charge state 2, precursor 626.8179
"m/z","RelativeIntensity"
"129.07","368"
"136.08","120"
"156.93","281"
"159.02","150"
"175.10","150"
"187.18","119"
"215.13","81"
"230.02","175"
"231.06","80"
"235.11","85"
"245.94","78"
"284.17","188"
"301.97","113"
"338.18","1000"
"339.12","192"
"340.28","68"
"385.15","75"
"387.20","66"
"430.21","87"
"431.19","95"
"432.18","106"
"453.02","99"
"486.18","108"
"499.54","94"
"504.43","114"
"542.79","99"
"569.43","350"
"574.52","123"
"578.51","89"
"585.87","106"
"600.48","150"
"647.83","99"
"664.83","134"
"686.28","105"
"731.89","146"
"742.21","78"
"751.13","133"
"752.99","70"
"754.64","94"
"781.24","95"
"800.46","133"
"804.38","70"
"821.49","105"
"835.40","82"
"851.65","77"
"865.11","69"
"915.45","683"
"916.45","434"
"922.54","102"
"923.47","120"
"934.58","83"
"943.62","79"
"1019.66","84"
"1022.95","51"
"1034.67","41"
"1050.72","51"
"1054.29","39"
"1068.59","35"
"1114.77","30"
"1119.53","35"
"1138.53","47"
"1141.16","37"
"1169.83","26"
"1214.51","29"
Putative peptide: DSVLAASRDYR, probability 99%
PTMs: none
Formula: C52H85N17O19
Matched intensity: 38%
Protein's organism: Mus musculus
Residues whose order the peaks leave open: S2-A5, A6-R8, Y10-R11
Interpreted peaks: Y immonium = 136.08, y1+ or a2+ = 175.10, b3-H2O+ = 284.17, y2+ = 338.18, a4+ = 387.20, b5+ = 486.18, y10++ = 569.43, b8+ = 800.46, b9+ = 915.45, b9+ iso1 = 916.45, y10-H2O+ = 1119.53

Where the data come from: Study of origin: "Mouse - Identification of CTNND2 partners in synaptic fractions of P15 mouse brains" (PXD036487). The sample under study is from Mus musculus. Recorded for this sample: strain: Swiss; material: brain synaptic membrane fraction; time: postnatal day 15. Peptides were generated by digestion with trypsin. Instrument: Orbitrap Fusion, HCD. Fragment masses are of low resolution, good to about 0.5 m/z.